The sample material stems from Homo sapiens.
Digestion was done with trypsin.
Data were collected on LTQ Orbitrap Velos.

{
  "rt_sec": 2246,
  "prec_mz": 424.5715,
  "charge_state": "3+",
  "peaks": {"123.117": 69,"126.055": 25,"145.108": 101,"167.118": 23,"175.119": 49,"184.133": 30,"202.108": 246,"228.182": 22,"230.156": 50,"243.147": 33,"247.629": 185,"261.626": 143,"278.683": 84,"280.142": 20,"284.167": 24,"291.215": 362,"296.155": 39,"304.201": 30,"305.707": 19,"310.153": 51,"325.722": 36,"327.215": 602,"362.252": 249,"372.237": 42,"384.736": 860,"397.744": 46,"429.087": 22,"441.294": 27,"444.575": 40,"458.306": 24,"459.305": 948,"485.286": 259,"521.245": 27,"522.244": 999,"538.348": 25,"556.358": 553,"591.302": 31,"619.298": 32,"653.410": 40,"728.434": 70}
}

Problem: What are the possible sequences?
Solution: (itraq4)-S(ph)LPPPPPAK(itraq4)
ID confidence: 99%
Other contenders: none

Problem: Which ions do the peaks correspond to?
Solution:
mz,ion
522.244,b3
459.305,y3
556.358,y4
291.215,y1
362.252,y2
145.108,tag ion
278.683,y4^2+
230.156,y3^2+
653.410,y5
619.298,b4
591.302,a4
441.294,y3-18
538.348,y4-18

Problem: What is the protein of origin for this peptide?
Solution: Membrane-associated tyrosine- and threonine-specific cdc2-inhibitory kinase (PKMYT1, Q99640), residues 50 to 58.

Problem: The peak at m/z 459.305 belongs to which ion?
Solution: m/z: 459.305 | Ion: y3 | Description: the last 3 residues (PAK), charge 1+